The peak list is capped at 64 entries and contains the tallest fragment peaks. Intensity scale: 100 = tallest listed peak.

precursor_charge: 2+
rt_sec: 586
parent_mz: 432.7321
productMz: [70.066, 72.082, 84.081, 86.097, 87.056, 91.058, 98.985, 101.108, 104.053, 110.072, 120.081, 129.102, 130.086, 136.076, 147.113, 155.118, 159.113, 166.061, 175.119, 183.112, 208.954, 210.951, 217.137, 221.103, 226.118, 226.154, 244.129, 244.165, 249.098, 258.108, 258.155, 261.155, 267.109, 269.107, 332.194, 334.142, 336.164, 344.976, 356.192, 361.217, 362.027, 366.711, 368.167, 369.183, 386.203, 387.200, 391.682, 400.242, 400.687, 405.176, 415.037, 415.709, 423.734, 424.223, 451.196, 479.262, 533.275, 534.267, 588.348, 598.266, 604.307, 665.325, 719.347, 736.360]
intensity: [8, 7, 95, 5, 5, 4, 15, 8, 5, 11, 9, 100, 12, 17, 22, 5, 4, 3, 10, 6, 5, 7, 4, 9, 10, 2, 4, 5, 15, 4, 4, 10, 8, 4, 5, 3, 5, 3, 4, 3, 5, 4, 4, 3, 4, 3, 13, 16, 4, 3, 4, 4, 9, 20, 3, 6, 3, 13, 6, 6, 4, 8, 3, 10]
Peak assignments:
84.081 → immonium K-NH3
87.056 → immonium N
101.108 → a_1
120.081 → immonium F
129.102 → y_1-H2O
130.086 → y_1-NH3
147.113 → y_1
183.112 → b_2-NH3
244.129 → y_2-NH3
258.108 → AAD internal
261.155 → y_2
332.194 → y_3
334.142 → ADF internal
386.203 → b_4
405.176 → AADF internal
424.223 → p-NH3++
479.262 → y_4
533.275 → b_5
604.307 → b_6
665.325 → y_6
736.360 → y_7
Likeliest peptide: KAADFANK
Match probability: 99%
Theoretical neutral mass: 863.4501 Da; Cleavages seen: 6 of 7

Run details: Proteins were proteolysed with trypsin.